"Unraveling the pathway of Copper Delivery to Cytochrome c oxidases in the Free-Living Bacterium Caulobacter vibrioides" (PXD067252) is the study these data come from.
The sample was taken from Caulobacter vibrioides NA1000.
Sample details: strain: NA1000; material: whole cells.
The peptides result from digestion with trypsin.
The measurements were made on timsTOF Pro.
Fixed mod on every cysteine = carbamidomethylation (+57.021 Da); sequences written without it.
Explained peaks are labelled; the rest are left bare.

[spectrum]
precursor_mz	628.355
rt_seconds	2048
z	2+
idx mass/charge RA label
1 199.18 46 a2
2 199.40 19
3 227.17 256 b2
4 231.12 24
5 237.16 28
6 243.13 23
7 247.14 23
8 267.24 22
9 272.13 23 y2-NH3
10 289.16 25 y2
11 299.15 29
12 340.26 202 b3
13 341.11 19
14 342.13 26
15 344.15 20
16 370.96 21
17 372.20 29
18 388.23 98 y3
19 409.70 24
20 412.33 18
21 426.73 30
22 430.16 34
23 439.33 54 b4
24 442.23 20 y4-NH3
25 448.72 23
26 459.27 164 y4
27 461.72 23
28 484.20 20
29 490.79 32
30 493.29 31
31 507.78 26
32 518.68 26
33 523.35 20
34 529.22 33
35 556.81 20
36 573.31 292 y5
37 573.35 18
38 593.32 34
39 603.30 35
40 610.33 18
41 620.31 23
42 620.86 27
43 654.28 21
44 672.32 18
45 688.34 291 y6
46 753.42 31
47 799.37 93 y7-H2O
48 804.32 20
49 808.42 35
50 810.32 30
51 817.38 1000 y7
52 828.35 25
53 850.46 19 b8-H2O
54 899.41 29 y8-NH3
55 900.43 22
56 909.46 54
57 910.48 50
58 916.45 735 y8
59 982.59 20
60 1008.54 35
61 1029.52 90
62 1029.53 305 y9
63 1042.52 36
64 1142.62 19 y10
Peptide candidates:
1. LLLVEDNAVNR | 99%
PTMs: none
Molecular formula: C54H94N16O18
Theoretical neutral mass: 1254.6932 Da
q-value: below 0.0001
Taxon: Caulobacter vibrioides
Stretches of unproven order: N10-R11